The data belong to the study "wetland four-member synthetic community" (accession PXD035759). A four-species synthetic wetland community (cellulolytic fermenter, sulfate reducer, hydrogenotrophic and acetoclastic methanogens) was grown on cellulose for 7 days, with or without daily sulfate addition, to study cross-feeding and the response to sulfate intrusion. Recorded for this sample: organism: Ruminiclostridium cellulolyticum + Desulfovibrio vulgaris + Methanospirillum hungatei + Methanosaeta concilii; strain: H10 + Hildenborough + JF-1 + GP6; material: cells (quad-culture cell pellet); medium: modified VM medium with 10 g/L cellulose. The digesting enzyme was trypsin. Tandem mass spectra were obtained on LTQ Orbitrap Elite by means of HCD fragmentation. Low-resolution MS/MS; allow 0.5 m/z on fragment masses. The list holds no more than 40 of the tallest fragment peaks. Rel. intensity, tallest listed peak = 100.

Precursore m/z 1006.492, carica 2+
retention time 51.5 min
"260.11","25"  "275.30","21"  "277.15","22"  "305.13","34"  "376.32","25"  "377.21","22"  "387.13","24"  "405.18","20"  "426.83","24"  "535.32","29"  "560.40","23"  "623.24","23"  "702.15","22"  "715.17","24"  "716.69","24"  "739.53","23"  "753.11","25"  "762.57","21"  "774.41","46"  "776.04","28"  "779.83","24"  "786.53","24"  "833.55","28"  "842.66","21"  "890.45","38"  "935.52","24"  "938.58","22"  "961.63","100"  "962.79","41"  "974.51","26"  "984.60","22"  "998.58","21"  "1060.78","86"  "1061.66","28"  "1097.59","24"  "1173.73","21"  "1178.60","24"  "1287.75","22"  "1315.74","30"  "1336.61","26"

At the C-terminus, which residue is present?
Lysine, K.

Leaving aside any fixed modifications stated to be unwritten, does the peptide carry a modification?
No, nothing to report.

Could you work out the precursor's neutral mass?
Neutral mass: 2010.969 Da; formula: (m/z − 1.00728) × 2.

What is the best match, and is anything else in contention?
EYGMEDNLVAGANIAGFLK (0.99)

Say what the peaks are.
961.63: y10, 1060.78: y11, 962.79: y10 M+1, 890.45: y9, 535.32: y5, 833.55: y8, 1061.66: y11 M+1, 1336.61: a13, 260.11: y2, 935.52: b8-NH3, 1287.75: y13, 702.15: y14²⁺, 762.57: y7, 275.30: b2-H2O, 1173.73: y12